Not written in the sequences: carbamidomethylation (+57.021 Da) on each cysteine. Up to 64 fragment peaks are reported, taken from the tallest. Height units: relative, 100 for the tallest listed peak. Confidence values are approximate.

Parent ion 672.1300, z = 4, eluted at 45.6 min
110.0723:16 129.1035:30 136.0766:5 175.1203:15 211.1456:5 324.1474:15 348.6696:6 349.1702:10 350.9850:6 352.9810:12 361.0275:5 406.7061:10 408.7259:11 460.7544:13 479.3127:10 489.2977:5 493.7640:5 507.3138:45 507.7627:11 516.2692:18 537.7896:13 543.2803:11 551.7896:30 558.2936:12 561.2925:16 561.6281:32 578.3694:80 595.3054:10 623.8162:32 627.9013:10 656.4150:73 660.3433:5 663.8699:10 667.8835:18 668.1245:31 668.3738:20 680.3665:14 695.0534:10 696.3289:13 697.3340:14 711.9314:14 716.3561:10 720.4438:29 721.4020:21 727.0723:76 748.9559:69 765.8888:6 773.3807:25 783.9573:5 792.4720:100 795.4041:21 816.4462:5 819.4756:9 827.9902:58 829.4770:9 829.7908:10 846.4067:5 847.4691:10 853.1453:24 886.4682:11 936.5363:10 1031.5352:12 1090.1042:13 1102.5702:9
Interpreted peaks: [(110.0723, "imm. H"), (175.1203, "y1"), (211.1456, "int PL"), (408.7259, "b8^2"), (479.3127, "a5"), (489.2977, "b5-H2O"), (507.3138, "b5"), (507.7627, "b10-NH3^2"), (516.2692, "b10^2"), (543.2803, "b17^3"), (551.7896, "b11^2"), (578.3694, "y10^2"), (595.3054, "b12^2"), (623.8162, "b13^2"), (627.9013, "y11^2"), (656.4150, "y12^2"), (711.9314, "y13-NH3^2"), (716.3561, "b15^2"), (720.4438, "y13^2"), (727.0723, "y21^3"), (748.9559, "y14^2"), (765.8888, "b16^2"), (783.9573, "y15-NH3^2"), (792.4720, "y15^2"), (816.4462, "b8"), (819.4756, "y16-NH3^2"), (827.9902, "y16^2"), (853.1453, "y25^3"), (1031.5352, "b10"), (1090.1042, "y21^2"), (1102.5702, "b11")]
Call: KAGLHPPDSQASGQGVPLISVTTLRR (90%)
Formula: C116H197N37O36
Explained intensity: 65%
Backbone bonds with an ion: 12 of 25
Protein: Cas scaffolding protein family member 4 (CASS4, Q9NQ75)
Neutral mass: 2684.491 Da
Order not fixed by the main ion series: A2-H5, P6-D8, S9-Q10, L18-R25

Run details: The specimen is from Homo sapiens. Protease used: trypsin. Note that fragmentation was by HCD.